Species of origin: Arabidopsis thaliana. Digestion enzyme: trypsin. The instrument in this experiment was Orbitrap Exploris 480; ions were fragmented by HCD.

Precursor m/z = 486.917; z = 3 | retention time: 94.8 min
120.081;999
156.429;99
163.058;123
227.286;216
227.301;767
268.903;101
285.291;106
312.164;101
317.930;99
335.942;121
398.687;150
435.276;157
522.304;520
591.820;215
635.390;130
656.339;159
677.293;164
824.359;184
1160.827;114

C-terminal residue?
Arginine (R).

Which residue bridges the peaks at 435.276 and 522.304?
A residue mass of 87.032, that of serine (S), matches the observed gap of 87.028.

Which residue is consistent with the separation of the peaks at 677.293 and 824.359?
The residue mass of phenylalanine (F) is 147.068, which matches the gap of 147.066.

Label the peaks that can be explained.
y3+ = 435.276, y4+ = 522.304, y5+ = 635.390, y9++ = 591.820, y10++ = 656.339, b5+ = 677.293, b6+ = 824.359, Imm-F = 120.081

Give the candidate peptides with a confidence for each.
FEDREFLSLFR
Confidence: almost certain, 99%
Alternatives: -